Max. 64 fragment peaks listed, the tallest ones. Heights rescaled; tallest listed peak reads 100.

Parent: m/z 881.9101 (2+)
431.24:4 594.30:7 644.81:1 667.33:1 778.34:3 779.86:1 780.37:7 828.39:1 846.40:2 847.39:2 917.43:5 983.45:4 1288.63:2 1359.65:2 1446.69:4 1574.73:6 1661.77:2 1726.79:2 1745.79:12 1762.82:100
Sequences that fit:
1) TSQSAGSNLHWYQQR | firm
Monoisotopic mass: 1761.8183 Da | Precursor error: -7.2 ppm | Matched intensity: 88% | Backbone bonds with an ion: 9 of 14 | Source protein: Ig-like domain-containing protein (A0A8C9Y454) | Measured neutral mass: 1761.806 Da | Stretches of unproven order: G6-L9, Q13-R15
Assignments: parent at 1762.82; y5 at 780.37; y4 at 594.30; y13 at 1574.73; y6 at 917.43; y3 at 431.24; b10 at 983.45; y12 at 1446.69; y10 at 1288.63; y14 at 1661.77; y11 at 1359.65; b9 at 846.40; b9-H2O at 828.39; y10(2+) at 644.81

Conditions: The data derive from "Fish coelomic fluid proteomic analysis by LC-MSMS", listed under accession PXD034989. Enzyme: trypsin. The measurements were made on timsTOF Pro.